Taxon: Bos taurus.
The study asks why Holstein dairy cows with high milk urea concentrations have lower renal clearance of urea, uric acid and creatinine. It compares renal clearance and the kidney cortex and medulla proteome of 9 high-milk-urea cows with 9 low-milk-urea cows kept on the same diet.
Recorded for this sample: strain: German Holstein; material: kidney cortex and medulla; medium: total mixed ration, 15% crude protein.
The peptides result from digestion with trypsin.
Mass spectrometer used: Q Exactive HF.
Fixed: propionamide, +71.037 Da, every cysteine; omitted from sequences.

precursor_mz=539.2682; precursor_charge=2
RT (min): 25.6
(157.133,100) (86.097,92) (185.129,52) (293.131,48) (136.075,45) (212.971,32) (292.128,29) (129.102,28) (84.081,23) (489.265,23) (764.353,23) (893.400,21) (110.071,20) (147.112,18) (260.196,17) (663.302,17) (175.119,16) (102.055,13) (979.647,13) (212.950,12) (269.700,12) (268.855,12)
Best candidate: ALETCGGDLK 99%
Modified residues: only the fixed ones | Chemical formula: C44H76N12O17S | Calculated mass: 1076.5172 Da | Bonds covered: 6 of 9 | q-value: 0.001 | Neutral mass: 1076.522 Da
Peaks accounted for:
(157.133,100) [a2] (86.097,92) [imm(L/I)] (185.129,52) [b2] (293.131,48) [?] (136.075,45) [?] (212.971,32) [?] (292.128,29) [?] (129.102,28) [y1-H2O] (84.081,23) [imm(K-NH3)] (489.265,23) [y5] (764.353,23) [y7] (893.400,21) [y8] (110.071,20) [?] (147.112,18) [y1] (260.196,17) [y2] (663.302,17) [y6] (175.119,16) [?] (102.055,13) [imm(E)] (979.647,13) [?] (212.950,12) [?] (269.700,12) [?] (268.855,12) [?]